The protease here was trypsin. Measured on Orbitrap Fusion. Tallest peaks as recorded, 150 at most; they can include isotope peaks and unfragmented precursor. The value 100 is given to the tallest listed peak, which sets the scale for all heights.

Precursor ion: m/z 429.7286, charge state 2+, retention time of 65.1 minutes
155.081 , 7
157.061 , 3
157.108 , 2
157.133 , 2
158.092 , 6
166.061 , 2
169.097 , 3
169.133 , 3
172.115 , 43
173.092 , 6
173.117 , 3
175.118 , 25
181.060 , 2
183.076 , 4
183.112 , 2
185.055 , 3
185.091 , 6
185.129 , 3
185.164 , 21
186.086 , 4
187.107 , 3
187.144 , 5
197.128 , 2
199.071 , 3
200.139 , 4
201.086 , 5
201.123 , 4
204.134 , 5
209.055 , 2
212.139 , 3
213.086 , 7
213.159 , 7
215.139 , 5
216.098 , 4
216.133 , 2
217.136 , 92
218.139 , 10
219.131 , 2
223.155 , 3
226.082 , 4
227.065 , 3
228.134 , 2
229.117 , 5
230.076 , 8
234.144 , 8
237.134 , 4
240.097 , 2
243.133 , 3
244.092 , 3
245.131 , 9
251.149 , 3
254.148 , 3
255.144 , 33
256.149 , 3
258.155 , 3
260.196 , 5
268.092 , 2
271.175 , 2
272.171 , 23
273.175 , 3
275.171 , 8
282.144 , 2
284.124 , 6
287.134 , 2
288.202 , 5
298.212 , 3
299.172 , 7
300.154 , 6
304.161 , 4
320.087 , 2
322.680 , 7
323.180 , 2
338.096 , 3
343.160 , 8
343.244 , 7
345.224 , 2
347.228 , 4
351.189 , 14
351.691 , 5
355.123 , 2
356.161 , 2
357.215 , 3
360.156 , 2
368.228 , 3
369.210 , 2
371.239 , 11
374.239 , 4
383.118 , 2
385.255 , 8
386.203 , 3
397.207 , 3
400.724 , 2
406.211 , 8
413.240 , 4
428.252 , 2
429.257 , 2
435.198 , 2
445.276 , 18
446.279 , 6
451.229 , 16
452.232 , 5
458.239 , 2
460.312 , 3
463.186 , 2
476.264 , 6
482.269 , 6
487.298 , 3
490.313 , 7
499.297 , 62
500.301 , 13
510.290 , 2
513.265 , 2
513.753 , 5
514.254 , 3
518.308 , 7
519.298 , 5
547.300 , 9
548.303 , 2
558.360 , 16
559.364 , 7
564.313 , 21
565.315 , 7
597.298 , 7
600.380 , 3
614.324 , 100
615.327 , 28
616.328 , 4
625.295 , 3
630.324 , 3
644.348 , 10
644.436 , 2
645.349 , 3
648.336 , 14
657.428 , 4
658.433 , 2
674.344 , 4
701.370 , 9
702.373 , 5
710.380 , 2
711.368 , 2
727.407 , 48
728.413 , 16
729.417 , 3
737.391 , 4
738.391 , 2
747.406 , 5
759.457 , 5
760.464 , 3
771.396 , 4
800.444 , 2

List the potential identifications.
MLDNLPR
Est. probability: 0.99
Runners-up: none in contention

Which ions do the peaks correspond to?
y1 at 175.118, y2 at 272.171, y3 at 385.255, y4 at 499.297, y5 at 614.324, y6 at 727.407, b2 at 245.131, b3 at 360.156, y1-H2O at 157.108, y1-NH3 at 158.092, y2-NH3 at 255.144, y3-NH3 at 368.228, y4-NH3 at 482.269, y5-NH3 at 597.298, y6-NH3 at 710.380, a2 at 217.136, internal NL-CO at 200.139, internal LD-CO at 201.123, internal NL at 228.134, internal LD at 229.117, internal DN at 230.076, internal LDN at 343.160, a2 iso1 at 218.139, y2-NH3 iso1 at 256.149, y2 iso1 at 273.175, y4 iso1 at 500.301, y5 iso1 at 615.327, y5 iso2 at 616.328, y6 iso1 at 728.413, y6 iso2 at 729.417